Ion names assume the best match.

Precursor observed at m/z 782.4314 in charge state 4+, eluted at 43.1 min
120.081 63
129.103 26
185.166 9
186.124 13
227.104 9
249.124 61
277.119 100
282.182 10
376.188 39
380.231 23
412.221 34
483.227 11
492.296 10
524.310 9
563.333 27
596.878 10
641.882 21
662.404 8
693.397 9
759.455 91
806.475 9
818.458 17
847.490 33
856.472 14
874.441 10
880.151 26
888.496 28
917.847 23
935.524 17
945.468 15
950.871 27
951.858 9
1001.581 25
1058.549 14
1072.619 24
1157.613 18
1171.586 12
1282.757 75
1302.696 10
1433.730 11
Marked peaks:
  120.081 F immonium
  186.124 GK internal
  227.104 PE internal
  249.124 a(2)
  277.119 b(2)
  282.182 PLA internal
  376.188 b(3)
  380.231 y(7) 2+
  412.221 PEGK internal
  492.296 y(4)
  524.310 PLALE internal
  563.333 y(5)
  641.882 y(12) 2+
  662.404 y(6)
  759.455 y(7)
  818.458 y(22) 3+
  847.490 y(16) 2+
  856.472 y(23) 3+
  880.151 y(24) 3+
  888.496 y(8)
  917.847 y(25) 3+
  950.871 y(26) 3+
  1001.581 y(9)
  1072.619 y(10)
  1282.757 y(12)
  1302.696 b(11)
  1433.730 b(12)
Peptide call: FEVLANPDRLFMPEGKPLALEPVAFAVR [99%]
Modified residues: none; Monoisotopic mass: 3125.6736 Da; Cleavages seen: 15 of 27; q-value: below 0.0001; Source protein: Amino acid ABC transporter, periplasmic amino acid-binding protein (DVU_0675, Q72EA3); Position in protein: 205-232; Species: Nitratidesulfovibrio vulgaris; Observed mass: 3125.696 Da

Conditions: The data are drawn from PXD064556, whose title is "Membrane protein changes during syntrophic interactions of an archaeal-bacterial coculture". The study covers Nitratidesulfovibrio vulgaris str. Hildenborough and Methanococcus maripaludis S2. Proteins were proteolysed with trypsin. Fragmentation: HCD; instrument: Orbitrap Exploris 480.